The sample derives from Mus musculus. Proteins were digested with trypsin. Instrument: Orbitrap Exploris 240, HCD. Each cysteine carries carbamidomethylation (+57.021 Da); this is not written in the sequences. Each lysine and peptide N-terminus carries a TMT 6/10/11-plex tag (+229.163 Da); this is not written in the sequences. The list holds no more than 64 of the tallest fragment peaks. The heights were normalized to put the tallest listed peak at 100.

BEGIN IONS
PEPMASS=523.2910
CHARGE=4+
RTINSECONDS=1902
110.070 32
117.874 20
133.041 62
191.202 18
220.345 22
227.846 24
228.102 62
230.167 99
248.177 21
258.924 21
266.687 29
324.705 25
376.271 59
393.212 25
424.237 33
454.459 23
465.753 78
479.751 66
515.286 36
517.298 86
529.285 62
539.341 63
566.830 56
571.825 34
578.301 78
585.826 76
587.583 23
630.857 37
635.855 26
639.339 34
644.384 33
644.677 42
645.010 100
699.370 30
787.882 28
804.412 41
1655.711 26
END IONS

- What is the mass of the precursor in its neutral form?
  2089.135 Da, i.e. (m/z − 1.00728) × 4.

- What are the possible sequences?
  - GRICNQVLVCERK [99%]

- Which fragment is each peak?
  133.041 imm C(cam), 230.167 tag ion, 266.687 y2^2, 376.271 y1, 479.751 b6^2, 517.298 y6^2, 529.285 b7^2, 539.341 b3-NH3, 566.830 y7^2, 585.826 b8^2, 630.857 y8^2, 644.384 y3-NH3, 699.370 b4-NH3, 804.412 y4-NH3